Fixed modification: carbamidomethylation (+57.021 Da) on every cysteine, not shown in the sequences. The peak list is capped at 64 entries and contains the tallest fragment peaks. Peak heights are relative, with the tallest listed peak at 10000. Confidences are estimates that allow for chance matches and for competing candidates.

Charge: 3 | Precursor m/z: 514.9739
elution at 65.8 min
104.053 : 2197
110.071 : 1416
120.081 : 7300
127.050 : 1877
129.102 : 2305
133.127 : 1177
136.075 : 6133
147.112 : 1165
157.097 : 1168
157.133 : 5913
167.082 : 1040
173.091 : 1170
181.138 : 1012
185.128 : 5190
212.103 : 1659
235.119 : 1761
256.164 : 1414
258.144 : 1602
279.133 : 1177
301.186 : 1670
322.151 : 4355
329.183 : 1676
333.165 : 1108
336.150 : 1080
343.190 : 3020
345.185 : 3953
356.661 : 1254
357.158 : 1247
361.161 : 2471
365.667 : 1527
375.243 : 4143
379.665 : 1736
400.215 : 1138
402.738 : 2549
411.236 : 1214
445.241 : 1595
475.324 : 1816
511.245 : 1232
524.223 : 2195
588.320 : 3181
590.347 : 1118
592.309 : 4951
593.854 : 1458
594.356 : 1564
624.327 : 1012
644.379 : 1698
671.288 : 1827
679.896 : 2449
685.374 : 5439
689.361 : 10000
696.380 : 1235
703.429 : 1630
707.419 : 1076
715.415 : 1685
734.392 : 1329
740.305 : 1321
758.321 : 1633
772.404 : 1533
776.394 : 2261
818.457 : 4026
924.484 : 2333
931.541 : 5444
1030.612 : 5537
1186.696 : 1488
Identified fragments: y1 +K 147.112; y4 +KSI 475.324; y5 +D 590.347; y6 +L 703.429; y7 +D 818.457; y8 +L 931.541; y9 +V 1030.612; y11 +GV 1186.696; y11^2 593.854; y12^2 +T 644.379; y13^2 +A 679.896; y14^2 +A 715.415; b2 +IA 185.128; b3 +A 256.164; y1-H2O 129.102; b7-H2O 594.356; a2 157.133; int. TGV 258.144; int. ATGV 329.183
Candidates, best first:
* IAATGVVLDLDKSIK	99%
Modified residues: none; Elemental formula: C69H123N17O22; Precursor mass error: -1.9 ppm; Intensity explained: 32%; Cleavages seen: 11 of 14; Source protein: Ribosome biogenesis protein BMS1 homolog (BMS1, Q14692); Position in protein: 1008-1022; Protein's organism: Homo sapiens; Residues whose order the peaks leave open: G5-V6, K12-I14

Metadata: Origin (species): Homo sapiens. Sample conditions: extract: whole proteome; method: triplex SILAC (light/medium/heavy), basic reversed-phase fractionation, Q Exactive; silac mix: light lenalidomide 1 uM, medium lenalidomide 10 uM, heavy DMSO; fraction: 12. Digestion enzyme: trypsin. Method used for fragmentation: HCD.